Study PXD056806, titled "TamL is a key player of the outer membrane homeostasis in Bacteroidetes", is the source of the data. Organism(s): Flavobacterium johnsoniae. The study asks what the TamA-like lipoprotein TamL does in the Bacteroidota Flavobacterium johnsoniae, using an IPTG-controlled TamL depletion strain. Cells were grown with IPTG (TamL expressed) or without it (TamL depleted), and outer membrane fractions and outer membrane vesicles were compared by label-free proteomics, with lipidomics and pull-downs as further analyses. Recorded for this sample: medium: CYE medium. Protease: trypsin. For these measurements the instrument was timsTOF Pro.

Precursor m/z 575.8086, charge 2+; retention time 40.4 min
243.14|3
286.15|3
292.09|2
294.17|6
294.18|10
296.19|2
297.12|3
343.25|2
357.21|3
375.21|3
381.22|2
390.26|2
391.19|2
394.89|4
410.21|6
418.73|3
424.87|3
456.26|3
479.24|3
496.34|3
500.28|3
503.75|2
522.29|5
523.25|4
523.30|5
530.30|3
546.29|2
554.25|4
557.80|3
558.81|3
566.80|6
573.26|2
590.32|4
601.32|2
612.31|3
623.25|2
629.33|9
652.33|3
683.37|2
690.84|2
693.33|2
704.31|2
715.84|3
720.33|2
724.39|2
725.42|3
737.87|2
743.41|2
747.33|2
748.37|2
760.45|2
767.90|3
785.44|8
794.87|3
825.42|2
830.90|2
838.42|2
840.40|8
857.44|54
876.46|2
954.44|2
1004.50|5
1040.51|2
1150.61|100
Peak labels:
y2	294.18
a3	343.25
y3-H2O	391.19
b4	500.28
y4	522.29
p-H2O²⁺	566.80
b5-NH3	612.31
b5	629.33
b6-H2O	724.39
b7-NH3	840.40
b7	857.44
b8	1004.50
p	1150.61
Putative peptide: RLTEELDFK [high]
Mods: none
Chemical formula: C51H83N13O17
Calculated mass: 1149.6030 Da
Intensity explained: 58%
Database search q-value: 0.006
Precursor neutral mass: 1149.603 Da